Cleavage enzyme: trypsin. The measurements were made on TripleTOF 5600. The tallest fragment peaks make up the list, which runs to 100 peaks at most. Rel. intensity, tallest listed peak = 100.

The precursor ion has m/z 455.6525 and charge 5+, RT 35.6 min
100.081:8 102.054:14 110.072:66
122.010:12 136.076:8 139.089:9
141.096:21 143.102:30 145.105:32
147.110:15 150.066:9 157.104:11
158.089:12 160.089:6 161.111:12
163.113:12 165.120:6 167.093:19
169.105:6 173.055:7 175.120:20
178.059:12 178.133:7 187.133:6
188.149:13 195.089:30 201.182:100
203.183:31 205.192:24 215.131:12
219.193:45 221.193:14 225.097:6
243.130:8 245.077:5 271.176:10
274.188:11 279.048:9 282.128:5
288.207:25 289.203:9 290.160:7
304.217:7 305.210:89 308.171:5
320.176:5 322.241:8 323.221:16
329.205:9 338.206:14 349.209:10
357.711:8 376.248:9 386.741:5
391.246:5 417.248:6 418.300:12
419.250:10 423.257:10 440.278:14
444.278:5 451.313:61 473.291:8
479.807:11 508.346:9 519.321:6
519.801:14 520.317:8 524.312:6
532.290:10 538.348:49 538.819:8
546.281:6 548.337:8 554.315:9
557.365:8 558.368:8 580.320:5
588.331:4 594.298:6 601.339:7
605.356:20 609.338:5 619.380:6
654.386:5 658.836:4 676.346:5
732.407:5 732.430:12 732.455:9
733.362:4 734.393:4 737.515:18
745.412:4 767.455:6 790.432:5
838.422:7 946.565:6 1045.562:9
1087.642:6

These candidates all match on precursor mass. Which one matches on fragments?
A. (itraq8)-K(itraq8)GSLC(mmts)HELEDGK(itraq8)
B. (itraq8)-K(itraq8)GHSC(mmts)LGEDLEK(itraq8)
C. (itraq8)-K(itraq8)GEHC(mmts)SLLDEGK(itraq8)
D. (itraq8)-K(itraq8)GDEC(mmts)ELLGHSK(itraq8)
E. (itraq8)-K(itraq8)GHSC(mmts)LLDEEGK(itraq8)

Chosen: D ((itraq8)-K(itraq8)GDEC(mmts)ELLGHSK(itraq8)). Ion matches (b and y): 3 for A, 3 for B, 4 for C, 11 for D and 4 for E.

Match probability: 99%
Annotated peaks: imm E = 102.054 | imm H = 110.072 | intact tag = 305.210 | LGH internal = 308.171 | y3-18^2 = 329.205 | y3^2 = 338.206 | y4-18^2 = 357.711 | y5^2 = 423.257 | y1 = 451.313 | y6^2 = 479.807 | b4^2 = 519.801 | y2 = 538.348 | b5^2 = 594.298 | b6^2 = 658.836 | y4 = 732.430 | b1 = 737.515 | y7 = 1087.642